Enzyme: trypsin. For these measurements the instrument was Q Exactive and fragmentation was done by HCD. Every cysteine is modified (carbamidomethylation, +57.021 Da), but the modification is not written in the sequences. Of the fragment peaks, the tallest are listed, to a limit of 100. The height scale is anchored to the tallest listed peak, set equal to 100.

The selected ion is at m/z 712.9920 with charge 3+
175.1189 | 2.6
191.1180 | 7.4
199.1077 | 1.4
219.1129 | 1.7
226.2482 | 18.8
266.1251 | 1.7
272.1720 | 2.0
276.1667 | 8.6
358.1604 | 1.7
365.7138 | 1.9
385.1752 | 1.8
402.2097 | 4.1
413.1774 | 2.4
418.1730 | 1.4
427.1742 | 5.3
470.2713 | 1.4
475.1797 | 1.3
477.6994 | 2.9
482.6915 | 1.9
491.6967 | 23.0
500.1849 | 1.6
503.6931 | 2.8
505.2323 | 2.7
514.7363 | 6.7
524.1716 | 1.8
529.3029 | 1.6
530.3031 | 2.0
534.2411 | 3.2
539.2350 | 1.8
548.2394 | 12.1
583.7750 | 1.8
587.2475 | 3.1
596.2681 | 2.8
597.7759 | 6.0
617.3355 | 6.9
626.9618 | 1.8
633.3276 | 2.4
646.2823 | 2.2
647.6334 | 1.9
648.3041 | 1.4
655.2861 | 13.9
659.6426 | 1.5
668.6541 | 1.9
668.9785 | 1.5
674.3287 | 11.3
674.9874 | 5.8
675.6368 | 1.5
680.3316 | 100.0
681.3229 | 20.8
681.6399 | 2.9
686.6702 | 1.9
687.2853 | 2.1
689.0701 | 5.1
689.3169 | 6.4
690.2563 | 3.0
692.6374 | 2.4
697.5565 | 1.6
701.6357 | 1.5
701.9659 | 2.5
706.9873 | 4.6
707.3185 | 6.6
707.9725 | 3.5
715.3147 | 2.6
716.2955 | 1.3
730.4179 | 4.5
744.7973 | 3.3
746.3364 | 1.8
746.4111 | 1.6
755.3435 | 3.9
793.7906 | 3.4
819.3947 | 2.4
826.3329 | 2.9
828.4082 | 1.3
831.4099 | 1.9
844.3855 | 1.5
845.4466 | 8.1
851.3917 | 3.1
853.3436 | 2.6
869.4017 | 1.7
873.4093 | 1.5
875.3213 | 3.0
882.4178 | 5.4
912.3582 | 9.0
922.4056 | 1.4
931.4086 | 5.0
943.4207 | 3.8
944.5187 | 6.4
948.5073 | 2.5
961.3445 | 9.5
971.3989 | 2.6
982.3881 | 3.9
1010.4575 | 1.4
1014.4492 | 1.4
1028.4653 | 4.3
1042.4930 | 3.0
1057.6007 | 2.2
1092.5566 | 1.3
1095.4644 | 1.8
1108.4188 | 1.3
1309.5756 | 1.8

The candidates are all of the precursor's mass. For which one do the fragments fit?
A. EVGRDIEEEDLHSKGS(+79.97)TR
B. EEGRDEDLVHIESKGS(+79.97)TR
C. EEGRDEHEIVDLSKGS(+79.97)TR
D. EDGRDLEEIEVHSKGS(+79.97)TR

C, EEGRDEHEIVDLSKGS(+79.97)TR. Matched b and y ions stand at 8 for A, 10 for B, 22 for C and 8 for D.

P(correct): 0.95
Peak labels: {"175.1189": "y1+", "276.1667": "y2+", "500.1849": "y4+", "715.3147": "y6+", "358.1604": "y6++", "828.4082": "y7+", "943.4207": "y8+", "1042.4930": "y9+", "626.9618": "y16+++", "587.2475": "b5+", "716.2955": "b6+", "853.3436": "b7+", "427.1742": "b7++", "982.3881": "b8+", "491.6967": "b8++", "1095.4644": "b9+", "548.2394": "b9++", "597.7759": "b10++", "1309.5756": "b11+", "655.2861": "b11++", "755.3435": "b13++", "819.3947": "b14++", "931.4086": "b16++", "402.2097": "y4-H3PO4+", "530.3031": "y5-H3PO4+", "617.3355": "y6-H3PO4+", "730.4179": "y7-H3PO4+", "365.7138": "y7-H3PO4++", "845.4466": "y8-H3PO4+", "944.5187": "y9-H3PO4+", "1057.6007": "y10-H3PO4+", "529.3029": "y10-H3PO4++", "418.1730": "b7-H2O++", "482.6915": "b8-H2O++", "539.2350": "b9-H2O++", "646.2823": "b11-H2O++", "746.3364": "b13-H2O++", "882.4178": "b16-H3PO4++", "922.4056": "b16-H2O++", "680.3316": "prec-H3PO4+++", "706.9873": "prec-H2O+++", "707.3185": "prec-NH3+++"}